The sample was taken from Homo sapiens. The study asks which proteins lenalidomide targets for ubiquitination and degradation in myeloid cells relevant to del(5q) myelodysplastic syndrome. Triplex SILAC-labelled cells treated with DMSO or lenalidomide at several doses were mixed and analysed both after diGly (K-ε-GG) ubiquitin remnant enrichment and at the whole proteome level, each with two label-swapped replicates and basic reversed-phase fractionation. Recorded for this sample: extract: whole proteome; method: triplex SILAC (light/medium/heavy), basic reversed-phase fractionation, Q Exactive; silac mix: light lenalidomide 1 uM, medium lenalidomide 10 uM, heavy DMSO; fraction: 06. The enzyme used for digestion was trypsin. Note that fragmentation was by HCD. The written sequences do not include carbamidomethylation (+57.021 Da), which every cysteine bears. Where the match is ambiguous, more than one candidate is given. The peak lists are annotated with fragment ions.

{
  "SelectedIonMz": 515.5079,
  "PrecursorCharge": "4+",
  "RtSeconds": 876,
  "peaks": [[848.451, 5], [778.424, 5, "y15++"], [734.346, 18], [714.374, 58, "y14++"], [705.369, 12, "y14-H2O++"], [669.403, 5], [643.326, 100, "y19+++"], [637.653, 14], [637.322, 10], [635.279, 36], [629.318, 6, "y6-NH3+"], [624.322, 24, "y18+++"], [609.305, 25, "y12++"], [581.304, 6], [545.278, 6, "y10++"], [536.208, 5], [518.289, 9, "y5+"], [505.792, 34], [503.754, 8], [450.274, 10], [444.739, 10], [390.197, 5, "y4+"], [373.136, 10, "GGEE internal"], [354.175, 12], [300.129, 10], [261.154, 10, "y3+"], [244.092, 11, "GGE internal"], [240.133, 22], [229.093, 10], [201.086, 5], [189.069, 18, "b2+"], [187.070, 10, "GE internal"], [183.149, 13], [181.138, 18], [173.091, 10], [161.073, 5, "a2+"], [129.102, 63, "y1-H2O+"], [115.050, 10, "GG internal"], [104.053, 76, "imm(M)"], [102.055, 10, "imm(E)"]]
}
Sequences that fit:
1. MGGEEKPIGAGEEKQKEGGK	0.90
PTMs: none | Molecular formula: C85H143N25O32S | Share of listed intensity explained: 64% | Backbone bonds with an ion: 9 of 19 | From protein: Threonine--tRNA ligase 1, cytoplasmic (TARS1, P26639) | Residues: 13-32 | Order not shown by the fragments: G3-E5, P7-I8, G9-A10, G11-Q15, G18-K20